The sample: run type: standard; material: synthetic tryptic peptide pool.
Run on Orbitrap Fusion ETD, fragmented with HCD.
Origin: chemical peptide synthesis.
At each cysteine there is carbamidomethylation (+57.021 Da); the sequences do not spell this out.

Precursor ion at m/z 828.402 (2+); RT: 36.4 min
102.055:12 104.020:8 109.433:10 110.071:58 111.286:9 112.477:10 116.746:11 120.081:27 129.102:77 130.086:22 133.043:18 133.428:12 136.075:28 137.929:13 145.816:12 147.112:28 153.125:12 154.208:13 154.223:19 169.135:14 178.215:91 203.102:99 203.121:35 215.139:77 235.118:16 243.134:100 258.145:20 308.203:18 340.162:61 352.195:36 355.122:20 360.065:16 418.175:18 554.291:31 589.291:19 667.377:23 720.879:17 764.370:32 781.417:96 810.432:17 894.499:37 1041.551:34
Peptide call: LEENEM(+15.99)INLTLHPS (0.99)
Mods: oxidation on M6 | Explained intensity: 51% | Bonds covered: 8 of 13 | Observed mass: 1654.789 Da | Specificity: one end was not made by the enzyme
Fragment assignments: 102.055 imm(E), 110.071 imm(H), 203.102 y2, 215.139 a2, 235.118 int. HP, 243.134 b2, 340.162 y3, 352.195 int. TLH, 554.291 y5, 667.377 y6, 781.417 y7, 894.499 y8, 1041.551 y9